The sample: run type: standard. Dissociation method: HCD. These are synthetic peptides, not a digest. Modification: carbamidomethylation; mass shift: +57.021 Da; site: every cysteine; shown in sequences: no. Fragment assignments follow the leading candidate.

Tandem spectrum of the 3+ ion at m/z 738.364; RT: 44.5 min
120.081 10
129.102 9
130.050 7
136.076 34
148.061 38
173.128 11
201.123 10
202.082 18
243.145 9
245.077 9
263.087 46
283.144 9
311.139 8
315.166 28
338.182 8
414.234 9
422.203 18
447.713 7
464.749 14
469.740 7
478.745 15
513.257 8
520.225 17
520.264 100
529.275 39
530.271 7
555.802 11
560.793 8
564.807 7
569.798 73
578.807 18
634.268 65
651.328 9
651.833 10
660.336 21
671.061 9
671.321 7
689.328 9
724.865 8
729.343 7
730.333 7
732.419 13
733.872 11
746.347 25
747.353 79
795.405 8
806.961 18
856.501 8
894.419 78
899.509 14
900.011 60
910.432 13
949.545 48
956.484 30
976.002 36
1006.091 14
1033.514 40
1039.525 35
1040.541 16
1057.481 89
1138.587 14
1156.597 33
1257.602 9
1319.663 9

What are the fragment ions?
{"148.061": "y(1) +E", "263.087": "y(2) +D", "520.225": "y(4) +KE", "634.268": "y(5) +N", "747.353": "y(6) +L", "894.419": "y(7) +F", "447.713": "y(7)^2", "1057.481": "y(8) +Y", "1257.602": "y(10) +TV", "201.123": "b(2) +TV", "338.182": "b(3) +H", "689.328": "b(6) +TSY", "746.347": "b(7) +G", "422.203": "b(8)^2 +P", "956.484": "b(9) +I", "478.745": "b(9)^2", "1156.597": "b(11) +TV", "578.807": "b(11)^2", "1319.663": "b(12) +Y", "660.336": "b(12)^2", "733.872": "b(13)^2 +F", "976.002": "b(17)^2", "1033.514": "b(18)^2 +D", "130.050": "y(1)-H2O", "245.077": "y(2)-H2O", "729.343": "y(6)-H2O", "671.321": "b(6)-H2O", "469.740": "b(9)-H2O^2", "1039.525": "b(10)-H2O", "520.264": "b(10)-H2O^2", "1138.587": "b(11)-H2O", "569.798": "b(11)-H2O^2", "651.328": "b(12)-H2O^2", "724.865": "b(13)-H2O^2", "173.128": "a(2)", "243.145": "internal-NK", "283.144": "internal-YF-CO", "311.139": "internal-YF", "120.081": "immonium F", "136.076": "immonium Y", "651.833": "b(12)-H2O^2+i"}

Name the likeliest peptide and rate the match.
TVHTSYGPITVYFLNKEDE
Certainty: firm, 99%

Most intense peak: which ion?
The ion b(10)-H2O^2 accounts for m/z 520.264: the first 10 residues (TVHTSYGPIT), charge 2+ after loss of water.

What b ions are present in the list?
b2, b3, b6, b7, b8, b9, b11, b12, b13, b17 and b18.

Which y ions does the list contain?
y1, y2, y4, y5, y6, y7, y8 and y10.